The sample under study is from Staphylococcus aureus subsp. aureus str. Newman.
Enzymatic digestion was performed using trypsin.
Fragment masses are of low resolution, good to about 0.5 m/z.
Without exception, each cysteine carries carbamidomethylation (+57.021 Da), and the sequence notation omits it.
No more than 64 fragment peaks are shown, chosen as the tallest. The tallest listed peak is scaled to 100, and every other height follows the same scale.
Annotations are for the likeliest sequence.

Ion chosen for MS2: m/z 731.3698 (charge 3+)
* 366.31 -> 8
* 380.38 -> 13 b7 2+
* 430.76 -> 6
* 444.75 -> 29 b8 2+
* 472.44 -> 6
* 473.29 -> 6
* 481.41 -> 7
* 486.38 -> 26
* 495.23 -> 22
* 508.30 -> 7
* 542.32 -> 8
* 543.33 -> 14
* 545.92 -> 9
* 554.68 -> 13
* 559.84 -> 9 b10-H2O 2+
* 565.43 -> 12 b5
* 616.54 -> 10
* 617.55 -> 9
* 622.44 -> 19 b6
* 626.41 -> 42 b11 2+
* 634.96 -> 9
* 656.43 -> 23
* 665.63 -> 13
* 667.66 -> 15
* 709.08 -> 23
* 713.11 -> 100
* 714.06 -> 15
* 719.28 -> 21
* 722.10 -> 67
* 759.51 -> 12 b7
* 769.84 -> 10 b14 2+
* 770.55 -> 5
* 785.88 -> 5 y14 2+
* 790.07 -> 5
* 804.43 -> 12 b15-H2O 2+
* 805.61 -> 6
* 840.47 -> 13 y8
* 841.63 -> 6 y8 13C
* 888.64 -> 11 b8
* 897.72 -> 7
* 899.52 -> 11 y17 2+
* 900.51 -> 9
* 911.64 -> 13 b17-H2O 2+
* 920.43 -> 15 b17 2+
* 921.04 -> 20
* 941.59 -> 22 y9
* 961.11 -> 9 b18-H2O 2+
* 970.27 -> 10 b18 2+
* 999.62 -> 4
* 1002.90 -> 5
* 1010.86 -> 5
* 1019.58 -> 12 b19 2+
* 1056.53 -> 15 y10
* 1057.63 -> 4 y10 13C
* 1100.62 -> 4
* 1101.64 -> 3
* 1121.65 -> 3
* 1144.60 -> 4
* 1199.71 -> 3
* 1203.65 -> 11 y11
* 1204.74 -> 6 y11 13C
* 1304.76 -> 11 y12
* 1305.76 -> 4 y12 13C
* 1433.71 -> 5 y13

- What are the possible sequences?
  R(+10.01)VEAVGHETFDTDASVDVVK(+8.01)
ID confidence: secure
Next best: n/a

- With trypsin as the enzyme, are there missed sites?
  No.

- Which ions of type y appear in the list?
  y8, y9, y10, y11, y12, y13, y14 and y17.

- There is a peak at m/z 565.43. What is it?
  The peak at m/z 565.43 is assigned to b5, which represents the first 5 residues (RVEAV), charge 1+.

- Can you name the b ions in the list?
  b5, b6, b7, b8, b11, b14, b17, b18 and b19.